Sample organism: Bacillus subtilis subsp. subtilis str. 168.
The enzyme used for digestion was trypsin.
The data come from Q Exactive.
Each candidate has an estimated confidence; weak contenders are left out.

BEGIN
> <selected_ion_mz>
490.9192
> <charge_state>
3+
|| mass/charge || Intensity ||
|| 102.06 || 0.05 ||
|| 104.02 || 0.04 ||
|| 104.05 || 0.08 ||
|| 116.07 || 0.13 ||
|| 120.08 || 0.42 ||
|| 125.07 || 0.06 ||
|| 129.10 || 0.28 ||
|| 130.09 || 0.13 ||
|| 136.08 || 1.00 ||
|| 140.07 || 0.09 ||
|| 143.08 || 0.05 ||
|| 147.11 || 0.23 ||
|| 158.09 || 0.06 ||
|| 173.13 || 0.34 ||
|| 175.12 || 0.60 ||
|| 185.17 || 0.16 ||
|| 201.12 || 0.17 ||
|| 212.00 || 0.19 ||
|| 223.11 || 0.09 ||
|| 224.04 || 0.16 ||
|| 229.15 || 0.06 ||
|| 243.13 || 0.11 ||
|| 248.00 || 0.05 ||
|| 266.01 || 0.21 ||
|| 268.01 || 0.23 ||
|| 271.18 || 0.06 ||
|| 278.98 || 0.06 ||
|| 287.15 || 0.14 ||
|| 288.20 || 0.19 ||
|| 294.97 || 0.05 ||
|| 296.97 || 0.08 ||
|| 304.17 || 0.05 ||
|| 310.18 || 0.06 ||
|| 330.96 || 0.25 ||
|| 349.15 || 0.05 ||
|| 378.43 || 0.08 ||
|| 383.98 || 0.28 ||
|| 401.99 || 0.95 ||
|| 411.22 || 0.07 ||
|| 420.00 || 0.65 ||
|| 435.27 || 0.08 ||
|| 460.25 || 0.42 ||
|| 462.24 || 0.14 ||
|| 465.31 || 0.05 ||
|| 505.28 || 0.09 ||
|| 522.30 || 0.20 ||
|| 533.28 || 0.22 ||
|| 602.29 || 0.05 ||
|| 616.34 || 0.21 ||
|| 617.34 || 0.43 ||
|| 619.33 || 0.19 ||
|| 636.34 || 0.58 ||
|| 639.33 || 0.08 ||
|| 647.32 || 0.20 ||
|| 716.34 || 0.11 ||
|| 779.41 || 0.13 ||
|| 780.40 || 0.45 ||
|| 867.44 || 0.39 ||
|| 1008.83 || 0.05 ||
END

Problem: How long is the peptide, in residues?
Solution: The peptide has 13 residues.

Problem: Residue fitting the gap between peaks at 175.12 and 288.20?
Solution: It works out to 113.08, which fits leucine or isoleucine (L/I) (residue mass 113.08).

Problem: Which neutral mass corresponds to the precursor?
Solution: It is 1469.736 Da, since (m/z − 1.00728) × 3 gives that value.

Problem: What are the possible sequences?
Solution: FRGTANSTNSFLR
Confidence: very high

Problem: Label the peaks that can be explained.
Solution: 175.12 [y(1) +R] | 288.20 [y(2) +L] | 435.27 [y(3) +F] | 522.30 [y(4) +S] | 636.34 [y(5) +N] | 304.17 [b(2) +FR] | 462.24 [b(4) +GT] | 533.28 [b(5) +A] | 647.32 [b(6) +N] | 158.09 [y(1)-NH3] | 271.18 [y(2)-NH3] | 619.33 [y(5)-NH3] | 287.15 [b(2)-NH3] | 716.34 [b(7)-H2O] | 505.28 [a(5)] | 349.15 [int(NSF)] | 120.08 [imm. F]